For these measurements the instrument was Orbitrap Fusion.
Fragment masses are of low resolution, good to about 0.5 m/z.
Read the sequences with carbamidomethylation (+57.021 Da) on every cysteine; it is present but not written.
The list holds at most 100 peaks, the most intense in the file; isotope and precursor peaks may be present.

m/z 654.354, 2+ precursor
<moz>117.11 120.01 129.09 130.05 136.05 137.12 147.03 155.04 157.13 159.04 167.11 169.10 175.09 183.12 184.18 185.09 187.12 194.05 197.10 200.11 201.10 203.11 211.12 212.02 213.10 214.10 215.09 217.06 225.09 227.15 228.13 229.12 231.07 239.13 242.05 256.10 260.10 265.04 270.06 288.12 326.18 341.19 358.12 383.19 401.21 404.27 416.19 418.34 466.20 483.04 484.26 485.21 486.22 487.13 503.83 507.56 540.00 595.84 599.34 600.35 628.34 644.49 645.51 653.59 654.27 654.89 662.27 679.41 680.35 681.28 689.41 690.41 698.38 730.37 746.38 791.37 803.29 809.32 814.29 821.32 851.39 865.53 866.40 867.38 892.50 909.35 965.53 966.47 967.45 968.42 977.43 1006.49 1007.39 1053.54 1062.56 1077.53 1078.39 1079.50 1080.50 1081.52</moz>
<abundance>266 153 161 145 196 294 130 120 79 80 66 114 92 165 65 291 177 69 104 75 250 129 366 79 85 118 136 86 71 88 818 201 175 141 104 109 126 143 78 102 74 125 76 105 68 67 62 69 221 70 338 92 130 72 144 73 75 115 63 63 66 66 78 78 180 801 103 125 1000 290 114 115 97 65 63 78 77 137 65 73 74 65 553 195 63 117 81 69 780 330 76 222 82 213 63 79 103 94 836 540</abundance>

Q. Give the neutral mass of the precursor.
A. Computed: 1306.693 Da. Method: (m/z − 1.00728) × 2.

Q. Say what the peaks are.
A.
185.09  y1 +R(+10.01)
256.10  y2 +A
484.26  y4 +PM
680.35  y6 +PV
809.32  y7 +E
866.40  y8 +G
967.45  y9 +T
1080.50  y10 +L
228.13  b2 +VQ
341.19  b3 +L
628.34  b6 +TGE
167.11  y1-H2O
239.13  y2-NH3
466.20  y4-H2O
791.37  y7-H2O
1062.56  y10-H2O
211.12  b2-NH3
200.11  a2
645.51  parent-H2O²⁺
485.21  y4 13C
681.28  y6 13C
867.38  y8 13C
968.42  y9 13C
1081.52  y10 13C

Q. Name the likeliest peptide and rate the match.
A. VQLTGEPVPMAR(+10.01)
ID confidence: 0.99
Runners-up: nothing close